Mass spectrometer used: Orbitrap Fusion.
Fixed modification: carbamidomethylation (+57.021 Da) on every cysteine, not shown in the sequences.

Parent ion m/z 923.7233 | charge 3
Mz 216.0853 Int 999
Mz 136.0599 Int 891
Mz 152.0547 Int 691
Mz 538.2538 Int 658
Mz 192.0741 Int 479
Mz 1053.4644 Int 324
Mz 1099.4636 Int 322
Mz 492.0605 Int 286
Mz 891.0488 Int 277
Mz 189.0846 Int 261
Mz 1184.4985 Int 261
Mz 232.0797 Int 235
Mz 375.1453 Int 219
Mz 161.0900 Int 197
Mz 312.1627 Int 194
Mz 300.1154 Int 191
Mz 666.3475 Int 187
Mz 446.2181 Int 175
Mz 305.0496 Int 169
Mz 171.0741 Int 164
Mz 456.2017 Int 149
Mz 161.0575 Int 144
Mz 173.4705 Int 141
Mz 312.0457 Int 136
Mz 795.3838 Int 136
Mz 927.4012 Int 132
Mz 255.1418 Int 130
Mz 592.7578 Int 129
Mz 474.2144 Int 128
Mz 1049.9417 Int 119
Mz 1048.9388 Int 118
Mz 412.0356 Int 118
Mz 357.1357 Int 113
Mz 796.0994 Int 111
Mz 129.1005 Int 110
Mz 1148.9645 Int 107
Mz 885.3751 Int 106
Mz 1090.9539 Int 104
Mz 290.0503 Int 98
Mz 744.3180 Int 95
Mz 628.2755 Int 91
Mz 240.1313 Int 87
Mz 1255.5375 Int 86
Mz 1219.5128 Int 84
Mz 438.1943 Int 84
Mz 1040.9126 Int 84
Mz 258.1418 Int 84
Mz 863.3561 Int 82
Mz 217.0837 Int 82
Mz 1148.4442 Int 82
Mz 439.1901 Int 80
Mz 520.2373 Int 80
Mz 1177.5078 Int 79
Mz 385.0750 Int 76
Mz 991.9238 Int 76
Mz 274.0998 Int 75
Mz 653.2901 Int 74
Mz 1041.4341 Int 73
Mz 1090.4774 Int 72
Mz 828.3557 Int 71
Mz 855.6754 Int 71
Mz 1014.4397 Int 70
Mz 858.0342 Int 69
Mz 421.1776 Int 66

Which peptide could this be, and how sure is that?
1. TSEGVTNEKGTDS(+79.97)QAMEEEKPEGHV, probable
2. TSEGVTNEKGT(+79.97)DSQAMEEEKPEGHV, unlikely

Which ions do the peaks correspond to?
y2 (255.1418) | y3 (312.1627) | y5 (538.2538) | y6 (666.3475) | y7 (795.3838) | y9 (1053.4644) | y10 (1184.4985) | y10²⁺ (592.7578) | y11 (1255.5375) | y11²⁺ (628.2755) | y18²⁺ (1040.9126) | y20²⁺ (1148.4442) | b2 (189.0846) | b4 (375.1453) | b5 (474.2144) | b12 (1219.5128) | y5-H2O (520.2373) | y16-H3PO4²⁺ (863.3561) | y17-H3PO4²⁺ (927.4012) | y18-H3PO4²⁺ (991.9238) | y19-H3PO4²⁺ (1048.9388) | y20-H3PO4²⁺ (1099.4636) | y22-H3PO4²⁺ (1177.5078) | b2-H2O (171.0741) | b3-H2O (300.1154) | b4-H2O (357.1357) | b5-H2O (456.2017) | b15-H3PO4²⁺ (744.3180) | a2 (161.0900) | a5 (446.2181) | prec-H3PO4³⁺ (891.0488) | int(EK-H2O) (240.1313) | int(EK) (258.1418) | int(SEG) (274.0998) | int(PEGH) (421.1776) | y20²⁺ isotope (1148.9645)

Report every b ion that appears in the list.
b2, b4, b5 and b12.